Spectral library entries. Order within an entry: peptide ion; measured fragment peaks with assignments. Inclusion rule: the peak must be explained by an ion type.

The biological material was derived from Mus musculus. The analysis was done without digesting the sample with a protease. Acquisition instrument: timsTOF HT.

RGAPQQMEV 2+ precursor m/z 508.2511
<pre>
229.12, 45 (y2-H2O)
243.08, 35 (int(ME-H2O))
247.13, 25 (y2)
255.64, 97 (b5^2)
257.17, 35 (a3)
261.09, 76 (int(ME))
285.16, 124 (b3)
311.16, 37 (b6-NH3^2)
319.67, 78 (b6^2)
371.13, 20 (int(QME-H2O))
378.16, 34 (y3)
382.22, 58 (b4)
385.19, 71 (b7^2)
389.15, 22 (int(QME))
441.20, 22 (b8-NH3^2)
482.28, 89 (a5)
488.21, 31 (y4-H2O)
510.28, 458 (b5)
610.34, 103 (a6)
621.31, 22 (b6-NH3)
634.28, 20 (y5)
638.34, 1000 (b6)
731.34, 44 (y6)
741.38, 155 (a7)
752.35, 29 (b7-NH3)
769.38, 462 (b7)
898.42, 189 (b8)
</pre>
Posterior probability: 0.99

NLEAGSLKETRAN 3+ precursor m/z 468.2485
<pre>
228.14, 52 (b2)
351.18, 62 (y6-NH3^2)
416.24, 57 (y7^2)
459.75, 177 (y8^2)
461.24, 113 (y4)
479.26, 56 (y9-H2O^2)
488.27, 325 (y9^2)
515.27, 131 (y10-NH3^2)
522.27, 68 (b10^2)
523.78, 469 (y10^2)
554.26, 62 (b6-H2O)
573.26, 101 (y5-NH3)
579.29, 175 (y11-H2O^2)
588.31, 1000 (y11^2)
590.29, 110 (y5)
644.85, 262 (y12^2)
718.38, 175 (y6)
</pre>
Posterior probability: 0.99